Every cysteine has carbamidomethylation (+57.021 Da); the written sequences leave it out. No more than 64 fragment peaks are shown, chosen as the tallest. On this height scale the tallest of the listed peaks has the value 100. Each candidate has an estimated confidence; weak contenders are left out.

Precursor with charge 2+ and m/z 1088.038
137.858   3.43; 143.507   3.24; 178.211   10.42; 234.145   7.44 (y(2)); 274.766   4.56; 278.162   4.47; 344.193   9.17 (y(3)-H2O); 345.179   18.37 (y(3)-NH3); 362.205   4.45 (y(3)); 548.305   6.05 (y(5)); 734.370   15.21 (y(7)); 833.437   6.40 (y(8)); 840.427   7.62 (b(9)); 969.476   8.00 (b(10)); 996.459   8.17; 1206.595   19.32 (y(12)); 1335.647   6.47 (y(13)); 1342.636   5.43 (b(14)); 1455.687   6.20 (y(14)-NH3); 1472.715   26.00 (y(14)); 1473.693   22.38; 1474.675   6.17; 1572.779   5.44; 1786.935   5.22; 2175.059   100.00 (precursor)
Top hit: LAGFGSAVHETASNVGESVQSK
ID confidence: good, 90%
Mods: none; Formula: C92H147N27O34; Intensity explained: 77%; Bond coverage: 8 of 21; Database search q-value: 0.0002; Protein match: Ankyrin-1-like isoform X1 (LOC113497879, A0A7E5VYS0); Protein positions: 2181-2202; Organism: Trichoplusia ni; Observed mass: 2174.061 Da; Residues whose order the peaks leave open: L1-V8, T11-N14, G16-E17, S18-V19, S21-K22

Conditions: The study's record names Spodoptera frugiperda and Trichoplusia ni. Sample details: strain: High Five; material: cells; extract: tryptic peptides, high pH reversed-phase prefractionated; method: MaxQuant Andromeda peak list, HCD FTMS. Enzyme used for proteolysis: trypsin. Fragment peaks have been charge-reduced to 1+ wherever their charge could be determined.